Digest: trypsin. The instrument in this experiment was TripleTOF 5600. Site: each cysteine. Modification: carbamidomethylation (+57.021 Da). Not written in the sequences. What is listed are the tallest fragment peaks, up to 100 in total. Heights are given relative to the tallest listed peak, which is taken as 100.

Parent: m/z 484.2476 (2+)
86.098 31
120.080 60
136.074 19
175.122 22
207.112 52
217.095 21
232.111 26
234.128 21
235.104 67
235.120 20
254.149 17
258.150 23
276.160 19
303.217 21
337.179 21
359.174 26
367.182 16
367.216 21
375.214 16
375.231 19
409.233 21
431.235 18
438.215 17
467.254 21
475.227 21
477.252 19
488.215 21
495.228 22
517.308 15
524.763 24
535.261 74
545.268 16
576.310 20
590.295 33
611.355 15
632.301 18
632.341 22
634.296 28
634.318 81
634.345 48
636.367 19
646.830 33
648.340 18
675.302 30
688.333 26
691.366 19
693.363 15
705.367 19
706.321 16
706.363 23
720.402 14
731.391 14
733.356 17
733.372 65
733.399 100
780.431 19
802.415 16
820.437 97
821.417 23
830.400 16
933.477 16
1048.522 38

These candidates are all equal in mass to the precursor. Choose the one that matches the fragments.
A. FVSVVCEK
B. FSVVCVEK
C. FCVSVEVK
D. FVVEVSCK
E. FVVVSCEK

Answer: B

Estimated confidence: almost certain
Marked peaks:
y6	733.40
y7	820.44
y5	634.32
y4	535.26
b2	235.10
immonium F	120.08
a2	207.11
y2-18	258.15
b2-18	217.10
y2	276.16
y3	375.23
y7-18	802.42